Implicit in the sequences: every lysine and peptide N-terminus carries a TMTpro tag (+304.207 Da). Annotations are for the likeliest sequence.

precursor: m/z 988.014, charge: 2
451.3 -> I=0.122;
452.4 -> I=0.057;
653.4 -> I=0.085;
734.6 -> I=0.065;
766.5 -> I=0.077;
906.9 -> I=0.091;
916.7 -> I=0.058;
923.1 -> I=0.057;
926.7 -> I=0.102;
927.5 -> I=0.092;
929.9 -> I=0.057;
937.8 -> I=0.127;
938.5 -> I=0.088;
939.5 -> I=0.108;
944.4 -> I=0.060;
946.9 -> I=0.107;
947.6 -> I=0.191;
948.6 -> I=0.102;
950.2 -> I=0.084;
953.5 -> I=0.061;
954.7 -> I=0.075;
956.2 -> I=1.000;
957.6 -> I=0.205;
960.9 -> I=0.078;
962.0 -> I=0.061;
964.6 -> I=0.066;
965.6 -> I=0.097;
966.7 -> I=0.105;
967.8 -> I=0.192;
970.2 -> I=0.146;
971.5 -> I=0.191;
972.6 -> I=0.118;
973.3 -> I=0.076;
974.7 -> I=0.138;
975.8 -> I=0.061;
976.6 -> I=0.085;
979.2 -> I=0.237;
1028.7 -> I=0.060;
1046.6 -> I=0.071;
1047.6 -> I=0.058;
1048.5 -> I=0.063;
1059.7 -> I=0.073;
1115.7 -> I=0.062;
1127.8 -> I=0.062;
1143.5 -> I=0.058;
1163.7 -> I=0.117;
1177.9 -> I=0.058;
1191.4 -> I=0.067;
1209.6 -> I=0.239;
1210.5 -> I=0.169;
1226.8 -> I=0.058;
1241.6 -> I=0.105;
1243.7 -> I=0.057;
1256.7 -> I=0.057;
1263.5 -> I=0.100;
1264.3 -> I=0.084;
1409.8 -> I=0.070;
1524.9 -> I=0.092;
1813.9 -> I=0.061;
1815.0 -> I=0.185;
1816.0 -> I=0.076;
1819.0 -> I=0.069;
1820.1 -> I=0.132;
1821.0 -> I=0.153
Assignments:
* 734.6 = y6
* 1209.6 = y10
* 653.4 = b3 +FNS
* 766.5 = b4 +L
* 1241.6 = b8
* 1191.4 = y10-18
* 979.2 = parent-18^2
* 1210.5 = y10 M+1
Peptide candidates:
1. FNSLPQYSPVTFDR (90%)
Modifications: only the fixed ones; Formula: C85[13C]7H136N20[15N]2O26; Explained intensity: 15%; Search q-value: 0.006; Protein's organism: Homo sapiens; Precursor neutral mass: 1974.013 Da; Order not shown by the fragments: F1-S3, P5-S8, P9-R14

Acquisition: Organism of origin: Homo sapiens. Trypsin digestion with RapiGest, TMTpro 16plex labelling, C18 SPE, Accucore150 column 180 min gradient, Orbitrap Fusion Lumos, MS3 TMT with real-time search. Conditions of this sample: strain: HEK293T; material: cultured cells; extract: AHA-labelled newly synthesized proteins, streptavidin enrichment. The protein sample was treated with trypsin for digestion. The peptide ions were fragmented by CID; the mass spectrometer was Orbitrap Fusion Lumos. Fragment masses are of low resolution, good to about 0.5 m/z.